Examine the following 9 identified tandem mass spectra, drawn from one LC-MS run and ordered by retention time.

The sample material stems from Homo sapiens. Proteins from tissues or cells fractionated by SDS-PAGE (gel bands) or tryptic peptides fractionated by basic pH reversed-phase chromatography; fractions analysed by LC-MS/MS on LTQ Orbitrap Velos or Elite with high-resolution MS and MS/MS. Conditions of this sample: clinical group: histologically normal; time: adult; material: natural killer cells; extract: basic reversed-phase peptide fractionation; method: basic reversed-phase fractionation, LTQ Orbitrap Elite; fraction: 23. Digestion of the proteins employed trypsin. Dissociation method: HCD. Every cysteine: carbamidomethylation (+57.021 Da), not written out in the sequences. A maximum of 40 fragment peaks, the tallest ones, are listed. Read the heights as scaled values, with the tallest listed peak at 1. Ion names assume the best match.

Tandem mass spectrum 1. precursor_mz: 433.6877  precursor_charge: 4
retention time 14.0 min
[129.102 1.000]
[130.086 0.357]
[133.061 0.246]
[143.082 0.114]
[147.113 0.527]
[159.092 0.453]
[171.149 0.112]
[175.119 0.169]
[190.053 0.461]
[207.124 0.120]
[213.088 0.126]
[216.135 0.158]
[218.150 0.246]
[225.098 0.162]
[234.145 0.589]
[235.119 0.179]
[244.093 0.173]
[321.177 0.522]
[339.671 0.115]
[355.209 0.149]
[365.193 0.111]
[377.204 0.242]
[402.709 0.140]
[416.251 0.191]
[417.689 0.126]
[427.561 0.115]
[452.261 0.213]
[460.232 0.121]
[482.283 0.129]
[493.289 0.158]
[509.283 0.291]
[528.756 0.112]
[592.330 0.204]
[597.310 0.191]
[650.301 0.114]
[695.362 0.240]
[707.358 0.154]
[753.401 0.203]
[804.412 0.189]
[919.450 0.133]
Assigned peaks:
  147.113 y1 +K
  218.150 y2 +A
  355.209 y3 +H
  452.261 y4 +P
  509.283 y5 +G
  695.362 y6 +W
  919.450 y8 +SH
  460.232 y8^2
  528.756 y9^2 +H
  650.301 y11^2 +NE
  190.053 b1 +(ac)-M(ox)
  129.102 y1-H2O
  130.086 y1-NH3
  339.671 y6-NH3^2
  417.689 parent-CH4SO^4
  159.092 W immonium
Top candidate: (ac)-M(ox)DQNEHSHWGPHAK (confidence 99%)
Modified residues: acetylation on the N-terminus and oxidation on M1

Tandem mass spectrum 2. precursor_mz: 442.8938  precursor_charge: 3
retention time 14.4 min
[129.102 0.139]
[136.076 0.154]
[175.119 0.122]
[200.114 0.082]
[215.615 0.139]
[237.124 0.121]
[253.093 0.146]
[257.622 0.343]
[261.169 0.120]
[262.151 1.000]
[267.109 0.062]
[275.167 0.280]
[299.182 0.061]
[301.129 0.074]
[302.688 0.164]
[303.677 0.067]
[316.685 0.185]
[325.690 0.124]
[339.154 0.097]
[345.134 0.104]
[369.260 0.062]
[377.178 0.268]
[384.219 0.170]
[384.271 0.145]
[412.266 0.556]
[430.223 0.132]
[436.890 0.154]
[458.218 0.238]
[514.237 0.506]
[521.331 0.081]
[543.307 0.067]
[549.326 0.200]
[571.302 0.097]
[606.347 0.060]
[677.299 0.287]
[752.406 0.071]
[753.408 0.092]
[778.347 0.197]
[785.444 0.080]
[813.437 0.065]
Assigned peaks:
  175.119 y1 +R
  262.151 y2 +S
  377.178 y3 +D
  514.237 y4 +H
  257.622 y4^2
  677.299 y5 +Y
  339.154 y5^2
  778.347 y6 +T
  200.114 b1 +(carb)-R
  299.182 b2 +V
  412.266 b3 +L
  549.326 b4 +H
  275.167 b4^2
  325.690 b5^2 +T
  813.437 b6 +Y
  316.685 b5-H2O^2
  384.271 a3
  521.331 a4
  785.444 a6
  436.890 parent-H2O^3
  253.093 internal HD
  301.129 internal YH
  136.076 Y immonium
Top candidate: (carb)-RVLHTYHDSR (confidence 99%)
Modified residues: carbamylation on the N-terminus

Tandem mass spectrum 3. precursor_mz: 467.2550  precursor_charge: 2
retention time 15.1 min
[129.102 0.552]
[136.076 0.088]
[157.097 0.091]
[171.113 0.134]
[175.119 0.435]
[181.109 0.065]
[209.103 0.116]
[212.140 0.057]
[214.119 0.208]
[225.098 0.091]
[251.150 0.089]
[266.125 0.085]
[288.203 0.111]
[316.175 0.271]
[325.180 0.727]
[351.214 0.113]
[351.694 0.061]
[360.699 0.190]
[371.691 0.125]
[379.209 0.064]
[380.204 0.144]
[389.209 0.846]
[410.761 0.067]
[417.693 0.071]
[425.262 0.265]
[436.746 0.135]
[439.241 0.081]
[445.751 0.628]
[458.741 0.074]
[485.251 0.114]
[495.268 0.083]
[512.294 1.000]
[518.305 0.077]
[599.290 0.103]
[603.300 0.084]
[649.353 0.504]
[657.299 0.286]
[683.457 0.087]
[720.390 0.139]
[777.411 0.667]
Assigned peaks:
  175.119 y1 +R
  288.203 y2 +I
  425.262 y3 +H
  512.294 y4 +S
  649.353 y5 +H
  325.180 y5^2
  720.390 y6 +A
  360.699 y6^2
  777.411 y7 +G
  389.209 y7^2
  157.097 b1 +(carb)-I
  214.119 b2 +G
  495.268 y4-NH3
  316.175 y5-H2O^2
  351.694 y6-H2O^2
  129.102 a1
  458.741 parent-NH3^2
  181.109 internal AH-CO
  209.103 internal AH
  225.098 internal HS
  251.150 internal HI
  266.125 internal GAH
Top candidate: (carb)-IGAHSHIR (confidence 99%)
Modified residues: carbamylation on the N-terminus

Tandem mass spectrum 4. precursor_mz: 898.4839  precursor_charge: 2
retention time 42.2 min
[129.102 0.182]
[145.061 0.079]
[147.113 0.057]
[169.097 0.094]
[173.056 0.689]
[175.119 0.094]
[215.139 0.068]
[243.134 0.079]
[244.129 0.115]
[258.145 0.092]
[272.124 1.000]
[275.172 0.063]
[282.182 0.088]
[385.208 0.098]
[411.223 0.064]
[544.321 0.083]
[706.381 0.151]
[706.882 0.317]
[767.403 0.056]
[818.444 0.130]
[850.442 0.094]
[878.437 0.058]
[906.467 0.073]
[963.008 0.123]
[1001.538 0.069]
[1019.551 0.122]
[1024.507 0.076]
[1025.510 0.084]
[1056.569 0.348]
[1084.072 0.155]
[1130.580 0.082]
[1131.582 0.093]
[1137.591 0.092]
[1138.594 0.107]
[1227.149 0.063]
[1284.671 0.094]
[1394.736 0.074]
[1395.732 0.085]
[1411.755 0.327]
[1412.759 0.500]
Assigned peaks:
  147.113 y1 +K
  275.172 y2 +Q
  1001.538 y8
  1130.580 y9 +E
  1411.755 y12 +PAL
  706.381 y12^2
  173.056 b1 +(carb)-E
  272.124 b2 +V
  385.208 b3 +L
  129.102 y1-H2O
  258.145 y2-NH3
  1394.736 y12-NH3
  145.061 a1
  244.129 a2
  169.097 internal PA
  215.139 internal LE-CO
  243.134 internal LE
  282.182 internal LPA
  411.223 internal PALE
  1131.582 y9+i
  1395.732 y12-NH3+i
  1412.759 y12+i
Top candidate: (carb)-EVLPALENNKEQIQK (confidence 99%)
Modified residues: carbamylation on the N-terminus

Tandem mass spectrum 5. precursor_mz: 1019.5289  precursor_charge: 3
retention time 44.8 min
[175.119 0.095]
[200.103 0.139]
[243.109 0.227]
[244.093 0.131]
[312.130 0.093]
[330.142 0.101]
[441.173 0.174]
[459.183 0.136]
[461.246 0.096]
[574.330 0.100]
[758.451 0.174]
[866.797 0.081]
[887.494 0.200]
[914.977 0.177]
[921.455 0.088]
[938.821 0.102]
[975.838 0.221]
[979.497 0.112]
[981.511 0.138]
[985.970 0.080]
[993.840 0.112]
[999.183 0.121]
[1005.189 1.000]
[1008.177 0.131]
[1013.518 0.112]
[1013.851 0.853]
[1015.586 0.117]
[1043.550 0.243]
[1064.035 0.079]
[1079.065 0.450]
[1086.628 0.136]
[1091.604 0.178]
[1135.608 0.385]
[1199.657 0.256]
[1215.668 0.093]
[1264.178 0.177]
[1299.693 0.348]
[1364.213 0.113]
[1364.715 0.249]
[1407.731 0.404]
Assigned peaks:
  175.119 y1 +R
  461.246 y4 +QAS
  574.330 y5 +L
  758.451 y7 +AL
  887.494 y8 +E
  1015.586 y9 +K
  1086.628 y10 +A
  1215.668 y11 +E
  914.977 y16^2
  979.497 y17^2 +E
  1043.550 y18^2 +K
  1079.065 y19^2 +A
  1135.608 y20^2 +L
  1199.657 y21^2 +K
  1264.178 y22^2 +E
  1299.693 y23^2 +A
  1364.213 y24^2 +E
  1407.731 y25^2 +S
  938.821 y25^3
  981.511 y26^3 +Q
  243.109 b2 +(carb)-AQ
  330.142 b3 +S
  459.183 b4 +E
  921.455 b16^2
  985.970 b17^2 +E
  312.130 b3-H2O
  441.173 b4-H2O
  1013.518 parent-H2O^3
  1013.851 parent-NH3^3
  200.103 internal QA
  1364.715 y24^2+i
Top candidate: (carb)-AQSEAEKLAKERQEAEEAKEALLQASR (confidence 99%)
Modified residues: carbamylation on the N-terminus

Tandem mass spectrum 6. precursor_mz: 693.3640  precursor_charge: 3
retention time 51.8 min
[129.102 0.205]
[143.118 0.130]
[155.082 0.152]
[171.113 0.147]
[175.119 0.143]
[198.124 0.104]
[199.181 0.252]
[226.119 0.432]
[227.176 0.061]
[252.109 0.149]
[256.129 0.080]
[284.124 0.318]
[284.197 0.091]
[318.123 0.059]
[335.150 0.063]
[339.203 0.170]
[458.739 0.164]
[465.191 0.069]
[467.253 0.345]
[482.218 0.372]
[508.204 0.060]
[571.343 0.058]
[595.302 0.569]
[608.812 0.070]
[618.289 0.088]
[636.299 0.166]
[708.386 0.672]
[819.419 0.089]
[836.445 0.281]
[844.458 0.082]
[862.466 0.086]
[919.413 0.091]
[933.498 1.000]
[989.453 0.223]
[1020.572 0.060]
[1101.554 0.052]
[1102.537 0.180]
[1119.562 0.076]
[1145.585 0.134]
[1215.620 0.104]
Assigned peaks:
  175.119 y1 +R
  335.150 y2 +C
  482.218 y3 +F
  595.302 y4 +I
  708.386 y5 +I
  836.445 y6 +Q
  933.498 y7 +P
  467.253 y7^2
  1119.562 y9 +GE
  608.812 y10^2 +P
  227.176 b2 +II
  571.343 b5 +KTD
  862.466 b8 +FGS
  1145.585 b11 +PGE
  318.123 y2-NH3
  465.191 y3-NH3
  819.419 y6-NH3
  458.739 y7-NH3^2
  1101.554 y9-H2O
  1102.537 y9-NH3
  844.458 b8-H2O
  199.181 a2
  155.082 internal PG
  198.124 internal PQ-CO
  226.119 internal PQ
  284.124 internal PGE
  339.203 internal PQI
Top candidate: IIKTDFGSPGEPQIIFCR (confidence 99%)
Modified residues: only the fixed ones

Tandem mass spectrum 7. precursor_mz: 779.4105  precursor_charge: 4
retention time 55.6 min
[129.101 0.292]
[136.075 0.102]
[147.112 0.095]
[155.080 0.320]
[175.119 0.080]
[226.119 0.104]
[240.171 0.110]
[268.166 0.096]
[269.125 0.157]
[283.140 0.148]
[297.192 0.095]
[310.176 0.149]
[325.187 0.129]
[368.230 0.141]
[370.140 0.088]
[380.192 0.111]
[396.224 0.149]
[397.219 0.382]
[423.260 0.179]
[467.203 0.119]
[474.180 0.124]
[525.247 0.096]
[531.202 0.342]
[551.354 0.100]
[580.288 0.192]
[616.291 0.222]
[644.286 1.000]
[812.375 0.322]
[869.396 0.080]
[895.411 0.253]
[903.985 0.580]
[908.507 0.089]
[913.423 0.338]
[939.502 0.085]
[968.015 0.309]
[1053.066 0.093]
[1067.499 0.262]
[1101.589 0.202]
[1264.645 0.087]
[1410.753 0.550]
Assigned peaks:
  147.112 y1 +K
  310.176 y2 +Y
  423.260 y3 +L
  551.354 y4 +K
  908.507 y7 +EEV
  1410.753 y11
  903.985 y15^2
  939.502 y16^2 +A
  968.015 y17^2 +G
  1053.066 y19^2 +GI
  1101.589 y20^2 +P
  474.180 b3 +(ac)-M(ox)FH
  531.202 b4 +G
  644.286 b5 +I
  812.375 b7 +PA
  913.423 b8 +T
  1067.499 b10 +PG
  129.101 y1-H2O
  467.203 b4-CH4SO
  580.288 b5-CH4SO
  895.411 b8-H2O
  525.247 b10-H2O^2
  616.291 a5
  155.080 internal PG
  226.119 internal GAP
  268.166 internal GIP
  269.125 internal PGN
  283.140 internal GAPG
  325.187 internal PGIG
  396.224 internal PGIGA
  397.219 internal PGNK
  136.075 Y immonium
Top candidate: (ac)-M(ox)FHGIPATPGIGAPGNKPELYEEVKLYK (confidence 99%)
Modified residues: acetylation on the N-terminus and oxidation on M1

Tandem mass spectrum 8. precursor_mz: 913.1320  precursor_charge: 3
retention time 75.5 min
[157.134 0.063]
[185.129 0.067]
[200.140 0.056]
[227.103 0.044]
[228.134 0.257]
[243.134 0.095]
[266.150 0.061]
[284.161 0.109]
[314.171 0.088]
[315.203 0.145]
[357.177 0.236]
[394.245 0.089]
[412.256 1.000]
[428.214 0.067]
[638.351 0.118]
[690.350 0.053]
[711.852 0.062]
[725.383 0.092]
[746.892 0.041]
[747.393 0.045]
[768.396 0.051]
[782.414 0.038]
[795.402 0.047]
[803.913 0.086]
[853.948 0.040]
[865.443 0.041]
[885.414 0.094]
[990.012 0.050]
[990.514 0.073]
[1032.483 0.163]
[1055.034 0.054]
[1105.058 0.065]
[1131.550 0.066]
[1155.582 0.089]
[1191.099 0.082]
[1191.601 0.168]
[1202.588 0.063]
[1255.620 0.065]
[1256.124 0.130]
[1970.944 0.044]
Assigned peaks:
  315.203 y3 +PAK
  412.256 y4 +P
  638.351 y6 +PE
  725.383 y7 +S
  885.414 y8 +C
  1032.483 y9 +F
  1131.550 y10 +V
  1202.588 y11 +A
  990.012 y17^2
  1105.058 y19^2 +TE
  1155.582 y20^2 +T
  1191.099 y21^2 +A
  1255.620 y22^2 +E
  228.134 b2 +(carb)-AL
  357.177 b3 +E
  428.214 b4 +A
  711.852 b12^2
  768.396 b13^2 +L
  803.913 b14^2 +A
  394.245 y4-H2O
  795.402 b14-NH3^2
  200.140 a2
  157.134 internal LA-CO
  185.129 internal LA
  227.103 internal PE
  243.134 internal LE
  266.150 internal PPA
  314.171 internal LEA
  990.514 y17^2+i
  1191.601 y21^2+i
  1256.124 y22^2+i
Top candidate: (carb)-ALEATTEHIRQELAVFCSPEPPAK (confidence 99%)
Modified residues: carbamylation on the N-terminus

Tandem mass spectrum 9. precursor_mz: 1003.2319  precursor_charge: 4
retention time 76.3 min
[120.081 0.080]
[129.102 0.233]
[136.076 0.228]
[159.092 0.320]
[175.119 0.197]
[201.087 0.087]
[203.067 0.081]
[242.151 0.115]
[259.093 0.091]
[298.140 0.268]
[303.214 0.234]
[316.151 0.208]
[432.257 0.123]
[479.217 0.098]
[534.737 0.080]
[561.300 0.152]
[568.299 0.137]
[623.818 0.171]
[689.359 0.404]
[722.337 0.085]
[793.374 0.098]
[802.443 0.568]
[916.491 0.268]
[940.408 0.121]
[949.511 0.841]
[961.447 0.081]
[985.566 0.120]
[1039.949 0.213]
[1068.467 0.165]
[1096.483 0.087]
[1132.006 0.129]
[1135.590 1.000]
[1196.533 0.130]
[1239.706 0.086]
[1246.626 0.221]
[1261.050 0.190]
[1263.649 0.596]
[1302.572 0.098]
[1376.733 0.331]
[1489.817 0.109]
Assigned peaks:
  175.119 y1 +R
  303.214 y2 +K
  432.257 y3 +E
  561.300 y4 +E
  689.359 y5 +Q
  802.443 y6 +L
  949.511 y7 +F
  1135.590 y8 +W
  568.299 y8^2
  1263.649 y9 +Q
  1376.733 y10 +L
  1489.817 y11 +L
  203.067 b2 +DS
  316.151 b3 +L
  479.217 b4 +Y
  722.337 b6 +KD
  793.374 b7 +A
  940.408 b8 +M(ox)
  1068.467 b9 +Q
  534.737 b9^2
  1302.572 b11 +YA
  1039.949 b18^2
  1096.483 b19^2 +L
  1132.006 b20^2 +A
  1196.533 b21^2 +E
  1261.050 b22^2 +E
  623.818 y9-NH3^2
  298.140 b3-H2O
  201.087 internal AE
  242.151 internal LQ
  259.093 internal EE
  120.081 F immonium
  136.076 Y immonium
  159.092 W immonium
Top candidate: DSLYKDAM(ox)QYASESKDTELAEELLQWFLQEEKR (confidence 99%)
Modified residues: oxidation on M8